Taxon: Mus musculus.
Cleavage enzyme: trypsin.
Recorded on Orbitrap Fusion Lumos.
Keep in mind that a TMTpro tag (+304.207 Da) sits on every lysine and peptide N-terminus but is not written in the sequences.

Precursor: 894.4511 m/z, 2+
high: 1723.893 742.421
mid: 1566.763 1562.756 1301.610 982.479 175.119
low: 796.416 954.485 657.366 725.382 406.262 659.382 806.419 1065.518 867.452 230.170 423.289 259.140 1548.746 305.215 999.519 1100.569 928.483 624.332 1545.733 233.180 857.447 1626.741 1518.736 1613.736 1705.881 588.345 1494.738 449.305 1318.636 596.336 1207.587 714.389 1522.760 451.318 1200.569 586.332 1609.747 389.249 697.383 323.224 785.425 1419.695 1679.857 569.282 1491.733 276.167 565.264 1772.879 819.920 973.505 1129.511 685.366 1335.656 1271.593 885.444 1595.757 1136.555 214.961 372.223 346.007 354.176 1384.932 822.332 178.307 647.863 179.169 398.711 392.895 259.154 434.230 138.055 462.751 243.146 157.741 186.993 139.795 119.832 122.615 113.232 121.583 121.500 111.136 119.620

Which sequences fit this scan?
TW(+31.99)TAADM(+15.99)AAQITR
Conf.: probable, 90%

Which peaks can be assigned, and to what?
m/z 742.421: y7-CH4SO
m/z 982.479: b6
m/z 175.119: y1
m/z 796.416: b4
m/z 954.485: a6
m/z 725.382: b3
m/z 406.262: b1
m/z 659.382: y6
m/z 806.419: y7
m/z 1065.518: b7-CH4SO
m/z 867.452: b5
m/z 259.140: y2-NH3
m/z 305.215: tag ion
m/z 999.519: y10-CH4SO
m/z 1100.569: y11-CH4SO
m/z 928.483: y9-CH4SO
m/z 624.332: b2
m/z 857.447: y8-CH4SO
m/z 588.345: y5
m/z 1318.636: y12-CH4SO
m/z 596.336: a2
m/z 1207.587: b9-CH4SO
m/z 389.249: y3
m/z 697.383: a3
m/z 276.167: y2
m/z 1129.511: b7
m/z 1335.656: b10-CH4SO
m/z 1271.593: b9
m/z 885.444: p-H2O(2+)
m/z 1595.757: b12-H2O
m/z 1136.555: b8-CH4SO
m/z 372.223: y3-NH3

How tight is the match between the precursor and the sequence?
The calculated m/z equals 894.4495; accordingly, the error equals +1.8 ppm.

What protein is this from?
H-2 class I histocompatibility antigen, D-B alpha chain (H2-D1, P01899), residues 156 to 168 (shared; other genes: 12).

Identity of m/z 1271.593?
That peak, m/z 1271.593, is b9: the first 9 residues (TWTAADMAA), charge 1+.